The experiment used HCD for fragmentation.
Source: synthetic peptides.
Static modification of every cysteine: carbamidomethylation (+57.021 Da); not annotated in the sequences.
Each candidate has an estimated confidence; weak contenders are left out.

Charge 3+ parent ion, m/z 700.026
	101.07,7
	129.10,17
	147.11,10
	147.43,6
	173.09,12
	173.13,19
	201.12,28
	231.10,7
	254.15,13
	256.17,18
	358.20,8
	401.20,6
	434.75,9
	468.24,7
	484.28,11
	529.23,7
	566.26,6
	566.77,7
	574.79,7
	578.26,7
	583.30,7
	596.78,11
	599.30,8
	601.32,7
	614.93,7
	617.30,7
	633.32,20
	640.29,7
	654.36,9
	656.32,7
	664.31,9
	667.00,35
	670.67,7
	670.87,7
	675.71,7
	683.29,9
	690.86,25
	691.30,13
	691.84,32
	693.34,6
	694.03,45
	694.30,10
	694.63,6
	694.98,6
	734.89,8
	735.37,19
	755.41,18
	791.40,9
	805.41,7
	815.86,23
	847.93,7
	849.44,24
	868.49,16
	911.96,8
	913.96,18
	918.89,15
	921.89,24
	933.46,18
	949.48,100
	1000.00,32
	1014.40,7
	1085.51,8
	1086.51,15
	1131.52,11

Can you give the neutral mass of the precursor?
Applying (m/z − 1.00728) × 3 yields 2097.056 Da.

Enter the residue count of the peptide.
The peptide has 18 residues.

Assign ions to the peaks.
147.11 [y1 +K], 654.36 [y5], 755.41 [y6 +T], 868.49 [y7 +I], 434.75 [y7^2], 484.28 [y8^2 +V], 734.89 [y12^2], 849.44 [y14^2 +TQ], 913.96 [y15^2 +E], 949.48 [y16^2 +A], 633.32 [y16^3], 1000.00 [y17^2 +T], 667.00 [y17^3], 201.12 [b2 +VT], 401.20 [b4 +AE], 1131.52 [b10], 566.26 [b10^2], 791.40 [b14^2], 847.93 [b15^2 +L], 911.96 [b16^2 +Q], 129.10 [y1-H2O], 254.15 [b3-H2O], 173.13 [a2], 694.03 [parent-H2O^3], 173.09 [int TA], 231.10 [int ET], 101.07 [immonium Q], 566.77 [b10^2+i]

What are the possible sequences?
VTAETQEKEDVITHLQEK, 99%